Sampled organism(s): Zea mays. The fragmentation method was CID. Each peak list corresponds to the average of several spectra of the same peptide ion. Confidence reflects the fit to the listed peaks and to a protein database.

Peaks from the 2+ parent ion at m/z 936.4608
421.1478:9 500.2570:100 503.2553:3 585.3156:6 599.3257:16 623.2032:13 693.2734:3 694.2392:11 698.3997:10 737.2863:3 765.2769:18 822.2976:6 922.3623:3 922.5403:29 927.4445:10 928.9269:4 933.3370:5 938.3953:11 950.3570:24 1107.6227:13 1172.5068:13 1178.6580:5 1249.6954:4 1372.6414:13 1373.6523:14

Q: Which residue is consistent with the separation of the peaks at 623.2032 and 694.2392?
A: For a gap of 71.0360, the match is alanine (A), with residue mass 71.0371.

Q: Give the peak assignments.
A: 500.2570 -> y(4), 599.3257 -> y(5), 922.5403 -> y(8), 1107.6227 -> y(10), 1178.6580 -> y(11), 1249.6954 -> y(12), 421.1478 -> b(3), 623.2032 -> b(5), 694.2392 -> b(6), 765.2769 -> b(7), 822.2976 -> b(8), 950.3570 -> b(9), 1372.6414 -> b(13), 933.3370 -> b(9)-NH3, 737.2863 -> a(7), 922.3623 -> a(9), 927.4445 -> p-H2O 2+, 1373.6523 -> b(13) isotope

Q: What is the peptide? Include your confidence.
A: C[+57.0215]PYSDAAGQPILVPPMR 99%